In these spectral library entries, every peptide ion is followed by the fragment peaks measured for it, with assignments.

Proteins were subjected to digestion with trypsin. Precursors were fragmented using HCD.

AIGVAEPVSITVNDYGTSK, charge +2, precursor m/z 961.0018
145.139/285
146.401/294
147.112/373 "y1"
157.133/748 "a2"
169.133/770 "int(PV-CO)"
171.113/428 "int(IG)"
185.128/1047 "b2"
197.128/536 "int(PV)"
201.087/429 "int(AE)"
228.134/557 "int(GVA)"
242.149/4372 "b3"
244.164/816
272.124/1881
299.170/609
306.111/672
313.190/661
313.224/1913 "a4"
339.166/646
341.218/829 "b4"
355.858/470
357.177/831 "int(GVAE)"
379.232/735
384.261/781 "a5"
389.405/503
412.254/842 "b5"
428.213/1155
442.229/596
452.248/814
541.297/997 "b6"
555.281/1166 "y5"
615.307/623
670.312/898 "y6"
784.350/2697 "y7"
826.440/846
883.420/2099 "y8"
920.430/856
984.477/3300 "y9"
1097.550/942 "y10"
1184.562/3308 "y11"
1185.583/1106
1380.389/754
1380.702/9926 "y13"
1381.702/9999 "y13 M+1"
1509.728/1157 "y14"
1580.113/620
1580.770/2325 "y15"
1581.764/2464 "y15 M+1"
Estimated confidence: high, 99%

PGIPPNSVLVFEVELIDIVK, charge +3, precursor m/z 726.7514
147.112/480 "y1"
161.097/256
165.047/499
166.086/330
185.166/371
186.452/343
201.123/414
203.063/563
221.074/338
229.118/566
234.844/323
235.109/397
243.134/363
259.126/409
263.128/744
268.167/330 "b3"
277.083/1942
277.115/753
283.122/491
291.153/420
299.153/329
305.134/351
321.127/325
323.171/526
325.075/2027
328.191/390
339.983/337
341.090/460
351.126/2842
354.139/385
355.142/385
376.189/432 "int(VFE)"
376.258/462
381.081/767
398.240/9999
398.288/487
405.221/448
471.244/491 "int(EVEL)"
474.291/1922 "y4"
584.326/433
587.375/910 "y5"
608.340/652 "int(PPNSVL)"
663.341/488 "b7"
673.807/510
684.014/423
700.467/537 "y6"
762.413/1529 "b8"
798.447/396
829.501/1870 "y7"
847.153/421
875.504/1501 "b9"
928.565/856 "y8"
930.331/519
959.407/428
974.567/1849 "b10"
976.584/571
1057.596/559 "y9"
1121.147/485
1204.674/729 "y10"
1783.474/482
1878.956/559
Estimated confidence: high, 99%

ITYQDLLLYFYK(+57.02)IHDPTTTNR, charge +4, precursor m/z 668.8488
142.122/745
169.097/469
173.128/1269
181.097/864
186.124/906
187.144/2015 "a2"
197.128/765 "b2-H2O"
199.180/1863 "int(LL-CO)"
201.123/1893 "int(DL-CO)"
215.139/1614 "b2"
227.175/1587 "int(LL)"
229.118/512 "int(DL)"
230.077/1349
237.123/1540
243.095/2379
244.093/812 "int(QD)"
249.160/487
283.144/818
292.130/1318 "int(YQ)"
296.197/967
302.135/510
314.208/861
342.203/1025 "int(DLL)"
355.073/876
356.069/451
356.180/1817
357.177/779 "int(QDL)"
359.028/3288
360.027/1754
361.025/1627
407.158/1788 "int(YQD)"
409.283/1053
430.090/1088
443.209/3423
490.263/481
603.274/820 "b5-H2O"
620.325/1005 "y10++"
621.296/1044
683.349/1000
689.357/9999 "y6"
701.860/1700 "y11++"
716.362/817 "b6-H2O"
734.372/976 "b6"
754.388/1221
775.390/2431 "y12++"
804.390/2163 "y7"
822.424/463
830.440/463
856.922/2746 "y13++"
857.427/3244 "y13++ M+1"
885.468/813
913.464/1880 "y14++"
913.968/3008 "y14++ M+1"
937.524/451
941.445/3427 "y8"
942.435/1626
943.459/476
970.011/873 "y15++"
970.513/1369 "y15++ M+1"
1024.496/1208
1054.526/2101 "y9"
1084.552/1427
1085.069/947
1402.715/475 "y11"
Estimated confidence: fairly high, 90%

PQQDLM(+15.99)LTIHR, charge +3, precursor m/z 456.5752
147.113/3408
155.081/688
155.118/872
158.092/629 "y1-NH3"
173.092/3691
175.119/5585 "y1"
186.090/859
187.144/1466 "int(LT-CO)"
198.123/659 "a2"
201.086/2193
201.124/755
203.120/896
215.139/651 "int(LT)"
218.151/591
226.118/3859 "b2"
233.130/671
235.108/620
237.135/616
246.181/2452
248.160/631
249.123/6869
260.196/666
261.124/2315
277.118/2961
295.149/784 "y2-NH3"
307.105/587
312.178/3862 "y2"
325.112/796
344.161/648
349.193/633
354.176/2357 "b3"
360.194/665
362.948/603
365.164/712
379.203/669
409.243/768
425.261/7021 "y3"
426.710/676
435.211/3374
435.579/636
452.177/645 "b4-NH3"
469.204/7377 "b4"
489.241/596
490.251/591
506.297/7255
526.239/1385
526.309/9999 "y4"
554.292/680 "a5"
582.289/5273 "b5"
594.826/608
595.323/864
617.329/4487
635.339/3208
639.395/8466 "y5"
665.325/715 "b6-CH4SO"
709.428/1634
710.430/3208
722.434/1608 "y6-CH4SO"
729.322/694 "b6"
732.366/3144
746.358/812
764.380/4677
894.466/777
950.538/590 "y8-CH4SO"
Estimated confidence: high, 99%

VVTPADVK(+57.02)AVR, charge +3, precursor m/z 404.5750
141.102/1568 "int(PA-CO)"
145.097/751
147.112/209
153.102/183
166.086/606
169.097/1433 "int(PA)"
171.113/1561 "int(AV)"
171.149/7734 "a2"
173.092/336
173.128/571 "int(VT-CO)"
174.992/561
175.119/2012 "y1"
181.097/521 "int(TP-H2O)"
186.124/740
199.108/1146 "int(TP)"
199.144/3061 "b2"
201.123/825 "int(VT)"
209.093/333
240.098/174
250.999/156
252.134/441 "int(TPA-H2O)"
253.118/348
265.673/446 "y4++"
268.165/503
270.144/579 "int(TPA)"
274.187/1004 "y2"
284.124/2822 "int(PAD)"
292.699/363
300.192/394 "b3"
315.208/3388 "y5++"
328.196/159 "y3-NH3"
345.224/2719 "y3"
355.197/695
361.220/435
372.722/637 "y6++"
383.194/407 "int(PADV)"
385.170/826 "int(TPAD)"
385.728/157
408.240/1623 "y7++"
434.256/635
448.260/346
456.247/154
456.766/9999 "y8++"
466.230/401
485.781/395
490.265/558
498.287/571 "y9-H2O++"
507.290/2362 "y9++"
512.284/587
530.340/4013 "y4"
550.299/563
554.330/191
565.300/338 "b6-H2O"
580.311/341
629.409/3928 "y5"
637.330/1732
641.356/360
695.338/470
727.417/383
744.435/6274 "y6"
798.454/174
815.473/7455 "y7"
825.453/422
912.524/2439 "y8"
Estimated confidence: fairly high, 90%

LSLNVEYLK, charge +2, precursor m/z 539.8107
147.113/4809 "y1"
155.118/771
159.091/380
159.113/427
160.426/335
173.129/8295 "a2"
175.119/729
183.113/2149 "b2-H2O"
186.124/704 "int(NV-CO)"
199.180/463
201.123/5917 "b2"
206.746/417
207.113/710
214.118/1072 "int(NV)"
215.138/652
217.098/834
227.105/530
227.176/775
228.134/2712 "int(LN)"
229.117/721 "int(VE)"
234.124/588
242.148/773
242.185/622 "y2-H2O"
244.166/619
245.092/763
246.180/477
260.197/3305 "y2"
262.119/1190
282.784/442
293.113/842 "int(EY)"
296.195/758 "b3-H2O"
299.179/498
315.167/1229 "int(SLN)"
327.205/752 "int(LNV)"
343.162/2602 "int(NVE)"
346.141/597
371.228/841
388.254/859
392.182/1144 "int(VEY)"
423.260/5058 "y3"
465.278/778
506.228/2044 "int(NVEY)"
521.301/728
534.296/1092 "y4-H2O"
543.285/731
552.303/3342 "y4"
574.283/740
614.426/2588
619.308/858
651.368/3820 "y5"
715.469/1852
749.394/817
765.412/9311 "y6"
816.518/1030
878.495/6088 "y7"
930.556/741
948.521/784
965.529/9999 "y8"
975.510/873
Estimated confidence: high, 99%